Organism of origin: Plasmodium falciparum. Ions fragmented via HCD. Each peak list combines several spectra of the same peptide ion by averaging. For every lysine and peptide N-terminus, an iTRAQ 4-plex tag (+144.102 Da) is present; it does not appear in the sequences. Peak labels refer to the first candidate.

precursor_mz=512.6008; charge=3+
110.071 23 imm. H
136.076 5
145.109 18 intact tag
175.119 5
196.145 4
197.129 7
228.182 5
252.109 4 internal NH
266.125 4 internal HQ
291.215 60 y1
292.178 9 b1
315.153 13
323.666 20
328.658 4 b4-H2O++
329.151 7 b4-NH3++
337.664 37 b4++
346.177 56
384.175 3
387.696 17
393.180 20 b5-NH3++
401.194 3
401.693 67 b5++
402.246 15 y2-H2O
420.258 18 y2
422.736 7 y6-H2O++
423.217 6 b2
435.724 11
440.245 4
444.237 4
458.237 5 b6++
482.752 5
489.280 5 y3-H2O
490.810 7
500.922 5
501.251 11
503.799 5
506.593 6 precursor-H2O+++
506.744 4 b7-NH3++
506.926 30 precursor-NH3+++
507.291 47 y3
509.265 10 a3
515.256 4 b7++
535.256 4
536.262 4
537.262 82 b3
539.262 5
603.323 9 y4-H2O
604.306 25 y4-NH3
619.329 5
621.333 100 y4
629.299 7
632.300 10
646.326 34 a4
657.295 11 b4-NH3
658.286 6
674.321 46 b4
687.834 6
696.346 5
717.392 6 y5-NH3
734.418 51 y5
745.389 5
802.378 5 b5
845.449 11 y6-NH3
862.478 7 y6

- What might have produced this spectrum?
  FMNHQINSEK (near certain, 99%)

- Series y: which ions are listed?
  y1, y2, y3, y4, y5 and y6.

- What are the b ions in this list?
  b1, b2, b3, b4, b5, b6 and b7.

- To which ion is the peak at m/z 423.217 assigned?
  That's b2 at m/z 423.217, in other words the first 2 residues (FM), charge 1+.